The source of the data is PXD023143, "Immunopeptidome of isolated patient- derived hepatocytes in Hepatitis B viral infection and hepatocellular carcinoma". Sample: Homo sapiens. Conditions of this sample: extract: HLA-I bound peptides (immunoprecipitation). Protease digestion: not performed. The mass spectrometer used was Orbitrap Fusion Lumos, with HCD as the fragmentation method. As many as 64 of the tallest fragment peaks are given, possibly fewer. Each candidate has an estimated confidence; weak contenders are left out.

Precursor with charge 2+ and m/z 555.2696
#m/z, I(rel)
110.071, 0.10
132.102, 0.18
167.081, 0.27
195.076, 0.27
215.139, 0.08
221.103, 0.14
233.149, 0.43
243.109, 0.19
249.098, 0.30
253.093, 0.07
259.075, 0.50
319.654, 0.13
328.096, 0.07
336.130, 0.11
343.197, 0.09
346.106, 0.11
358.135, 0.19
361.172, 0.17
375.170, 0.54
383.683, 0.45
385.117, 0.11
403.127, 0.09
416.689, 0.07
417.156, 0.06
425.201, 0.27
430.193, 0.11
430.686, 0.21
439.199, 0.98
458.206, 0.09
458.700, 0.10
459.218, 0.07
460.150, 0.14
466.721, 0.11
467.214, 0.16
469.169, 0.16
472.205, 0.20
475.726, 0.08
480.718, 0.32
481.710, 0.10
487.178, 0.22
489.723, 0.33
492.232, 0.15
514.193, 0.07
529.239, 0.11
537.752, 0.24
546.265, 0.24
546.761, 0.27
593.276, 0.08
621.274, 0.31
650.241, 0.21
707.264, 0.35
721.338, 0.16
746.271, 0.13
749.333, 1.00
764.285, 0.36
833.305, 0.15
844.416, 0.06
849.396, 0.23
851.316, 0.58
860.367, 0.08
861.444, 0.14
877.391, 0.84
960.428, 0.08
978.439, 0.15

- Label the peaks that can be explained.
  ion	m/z
y(1)	132.10
y(2)	233.15
y(7)	861.44
b(2)	249.10
b(3)	336.13
b(4)	492.23
b(5)	621.27
b(6)	749.33
b(6)^2+	375.17
b(7)	877.39
b(7)^2+	439.20
b(8)	978.44
b(8)^2+	489.72
y(2)-18	215.14
y(3)-18	343.20
y(7)-17	844.42
b(7)-17	860.37
b(7)-18^2+	430.19
b(7)-17^2+	430.69
b(8)-18	960.43
b(8)-18^2+	480.72
a(2)	221.10
a(5)	593.28
a(6)	721.34
a(7)	849.40
prec-18^2+	546.27
prec-17^2+	546.76
Imm-H	110.07

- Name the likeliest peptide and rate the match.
  (pyro)-QHSREQQTL
Reliability: very high